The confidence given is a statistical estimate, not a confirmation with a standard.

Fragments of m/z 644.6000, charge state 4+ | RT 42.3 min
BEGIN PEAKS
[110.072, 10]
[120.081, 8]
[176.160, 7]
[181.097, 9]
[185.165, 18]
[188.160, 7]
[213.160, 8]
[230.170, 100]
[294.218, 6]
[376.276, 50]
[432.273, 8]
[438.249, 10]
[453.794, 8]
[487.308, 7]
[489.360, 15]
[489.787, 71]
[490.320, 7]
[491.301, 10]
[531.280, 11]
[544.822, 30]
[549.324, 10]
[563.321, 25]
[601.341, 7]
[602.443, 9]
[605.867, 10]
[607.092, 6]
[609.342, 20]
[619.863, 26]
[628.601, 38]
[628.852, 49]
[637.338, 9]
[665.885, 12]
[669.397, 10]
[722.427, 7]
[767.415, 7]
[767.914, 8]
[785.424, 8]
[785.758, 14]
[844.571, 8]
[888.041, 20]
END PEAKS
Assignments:
376.276 y(1)
491.301 y(2)
438.249 y(5)++
294.218 b(1)++
432.273 b(3)++
489.787 b(4)++
563.321 b(5)++
619.863 b(6)++
669.397 b(7)++
628.601 prec-CH4SO++++
120.081 immonium F
230.170 intact tag
628.852 prec-CH4SO++++ 13C
Possible peptides: {"[TMT6plex]-K[TMT6plex]FEDFLVSM[Oxidation]ENNRDK[TMT6plex]": "secure"}
Modifications: a TMT 6/10/11-plex tag on the N-terminus, a TMT 6/10/11-plex tag on K1, oxidation on M9 and a TMT 6/10/11-plex tag on K15
Bond coverage: 9 of 14
Organism: Mus musculus
Measured neutral mass: 2574.371 Da

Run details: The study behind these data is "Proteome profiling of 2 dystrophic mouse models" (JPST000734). The sample analysed here came from Mus musculus. Experimental condition: strain: C57BL/6 background; material: tibialis anterior muscle; health: mixed: healthy and Duchenne muscular dystrophy models; multiplexed genotypes: wild type, mdx, mdx52 (3 mice each); fraction: IEF fraction 68. Protein digestion was performed with trypsin. Instrument: Q Exactive, HCD.